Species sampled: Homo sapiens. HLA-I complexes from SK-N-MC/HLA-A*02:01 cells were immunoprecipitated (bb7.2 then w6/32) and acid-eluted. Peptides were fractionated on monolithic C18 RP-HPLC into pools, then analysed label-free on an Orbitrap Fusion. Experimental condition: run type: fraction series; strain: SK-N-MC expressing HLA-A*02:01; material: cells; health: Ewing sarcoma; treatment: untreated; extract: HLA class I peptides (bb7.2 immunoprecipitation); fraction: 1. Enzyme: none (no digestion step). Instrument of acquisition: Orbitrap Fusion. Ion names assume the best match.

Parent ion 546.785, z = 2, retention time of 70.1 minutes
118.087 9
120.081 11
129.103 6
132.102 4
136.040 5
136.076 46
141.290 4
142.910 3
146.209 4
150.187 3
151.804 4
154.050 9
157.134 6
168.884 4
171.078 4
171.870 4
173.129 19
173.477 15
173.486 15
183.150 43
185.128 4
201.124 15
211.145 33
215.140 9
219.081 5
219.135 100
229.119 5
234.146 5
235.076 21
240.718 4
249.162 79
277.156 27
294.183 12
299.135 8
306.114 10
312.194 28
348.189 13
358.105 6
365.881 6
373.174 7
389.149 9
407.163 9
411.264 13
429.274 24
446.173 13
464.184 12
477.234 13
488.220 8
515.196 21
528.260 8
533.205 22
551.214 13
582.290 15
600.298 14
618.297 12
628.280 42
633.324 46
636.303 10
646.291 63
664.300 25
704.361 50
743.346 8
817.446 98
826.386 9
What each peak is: 118.087 y1 +V, 219.135 y2 +T, 429.274 y4 +PI, 235.076 b2 +SM[Oxidation], 306.114 b3 +A, 407.163 b4 +T, 464.184 b5 +G, 551.214 b6 +S, 664.300 b7 +I, 201.124 y2-H2O, 411.264 y4-H2O, 171.078 b2-CH4SO, 389.149 b4-H2O, 446.173 b5-H2O, 533.205 b6-H2O, 600.298 b7-CH4SO, 646.291 b7-H2O, 743.346 b8-H2O, 636.303 a7, 294.183 internal PIT-H2O, 312.194 internal PIT
Top candidate: SM[Oxidation]ATGSIPITV [99%]
PTMs: oxidation on M2
Calculated monoisotopic mass: 1091.5533 Da
Explained intensity: 37%
Backbone bonds with an ion: 8 of 10
From protein: DNA replication licensing factor MCM2 (MCM2, P49736)
Position in protein: 754-764
Organism: Homo sapiens
Stretches of unproven order: S1-M2, P8-I9